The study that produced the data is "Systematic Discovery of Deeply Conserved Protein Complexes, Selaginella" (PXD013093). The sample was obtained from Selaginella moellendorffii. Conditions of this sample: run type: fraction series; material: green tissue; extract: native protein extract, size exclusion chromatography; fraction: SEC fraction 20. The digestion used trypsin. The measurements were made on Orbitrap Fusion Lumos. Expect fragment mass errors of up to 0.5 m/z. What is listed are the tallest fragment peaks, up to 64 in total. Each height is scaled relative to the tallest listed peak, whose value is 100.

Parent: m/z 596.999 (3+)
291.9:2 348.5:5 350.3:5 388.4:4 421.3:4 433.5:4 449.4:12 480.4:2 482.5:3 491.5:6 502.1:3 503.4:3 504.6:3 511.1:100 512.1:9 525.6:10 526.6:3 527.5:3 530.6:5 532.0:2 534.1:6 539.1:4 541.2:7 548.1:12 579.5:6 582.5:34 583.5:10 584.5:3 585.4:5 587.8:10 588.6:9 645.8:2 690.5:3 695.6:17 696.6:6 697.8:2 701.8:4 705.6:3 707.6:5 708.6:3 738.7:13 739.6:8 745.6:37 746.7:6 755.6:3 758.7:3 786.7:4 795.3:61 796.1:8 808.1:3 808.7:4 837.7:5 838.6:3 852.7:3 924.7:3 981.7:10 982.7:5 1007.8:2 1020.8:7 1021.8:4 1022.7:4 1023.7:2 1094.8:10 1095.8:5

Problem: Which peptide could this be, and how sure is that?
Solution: SILGRPDGGAGLLGHNVR
Confidence in the match: 99%

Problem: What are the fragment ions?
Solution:
388.4,y3
491.5,b11 2+
525.6,y4
526.6,y4 iso1
548.1,b12 2+
582.5,y5
695.6,y6
696.6,y6 iso1
738.7,y15 2+
758.7,b16 2+
795.3,y16 2+
808.1,b17 2+
808.7,y7
924.7,b10
981.7,b11
982.7,b11 iso1
1094.8,b12
1095.8,b12 iso1

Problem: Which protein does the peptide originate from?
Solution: asparagine--tRNA ligase (SELMODRAFT_92995, D8RG18), residues 25 to 42 (shared; other genes: 1).

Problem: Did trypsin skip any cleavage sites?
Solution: No missed cleavages.

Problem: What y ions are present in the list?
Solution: y3, y4, y5, y6, y7, y15 and y16.

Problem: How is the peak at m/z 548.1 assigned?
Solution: Peak at m/z 548.1, assigned b12 2+: the first 12 residues (SILGRPDGGAGL), charge 2+.